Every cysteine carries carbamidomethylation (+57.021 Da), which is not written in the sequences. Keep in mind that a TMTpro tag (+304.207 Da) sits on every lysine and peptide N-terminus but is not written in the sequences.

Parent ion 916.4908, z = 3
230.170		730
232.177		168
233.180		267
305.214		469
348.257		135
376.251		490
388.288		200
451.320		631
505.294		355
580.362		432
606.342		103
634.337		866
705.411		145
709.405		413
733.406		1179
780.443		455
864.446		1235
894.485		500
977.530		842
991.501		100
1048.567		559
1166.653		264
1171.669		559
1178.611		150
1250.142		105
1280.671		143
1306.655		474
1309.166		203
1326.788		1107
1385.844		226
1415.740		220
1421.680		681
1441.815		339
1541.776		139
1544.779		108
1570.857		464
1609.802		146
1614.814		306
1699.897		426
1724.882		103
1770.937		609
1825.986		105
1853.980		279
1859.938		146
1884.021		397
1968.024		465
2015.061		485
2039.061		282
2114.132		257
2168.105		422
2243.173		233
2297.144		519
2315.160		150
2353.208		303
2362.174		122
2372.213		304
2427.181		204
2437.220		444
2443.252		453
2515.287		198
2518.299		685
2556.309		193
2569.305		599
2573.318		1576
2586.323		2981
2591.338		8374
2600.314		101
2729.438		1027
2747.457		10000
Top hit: AEEVMLAEEDKNAEEK 0.99
Mods: only the fixed ones
Chemical formula: C99[13C]21H198N22[15N]6O41S
Calculated monoisotopic mass: 2746.4517 Da
Precursor error: -0.4 ppm
Precursor neutral mass: 2746.451 Da
Interpreted peaks:
* 305.214 = cleaved tag
* 348.257 = a1
* 376.251 = b1
* 451.320 = y1
* 505.294 = b2
* 580.362 = y2
* 606.342 = a3
* 634.337 = b3
* 705.411 = a4
* 709.405 = y3
* 733.406 = b4
* 780.443 = y4
* 864.446 = b5
* 894.485 = y5
* 977.530 = b6
* 1048.567 = b7
* 1306.655 = b9
* 1326.788 = y6
* 1421.680 = b10
* 1441.815 = y7
* 1570.857 = y8
* 1699.897 = y9
* 1770.937 = y10
* 1825.986 = a11
* 1853.980 = b11
* 1884.021 = y11
* 1968.024 = b12
* 2015.061 = y12
* 2039.061 = b13
* 2114.132 = y13
* 2168.105 = b14
* 2243.173 = y14
* 2297.144 = b15
* 2372.213 = y15
* 2747.457 = precursor

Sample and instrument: Organism of origin: Rattus norvegicus. Sample details: material: hippocampus; time: young adult (8 weeks old at start); tmt mix: ethanol gavage and water gavage rats; fraction: 12. The digesting enzyme was trypsin. The mass spectrometer was Q Exactive HF.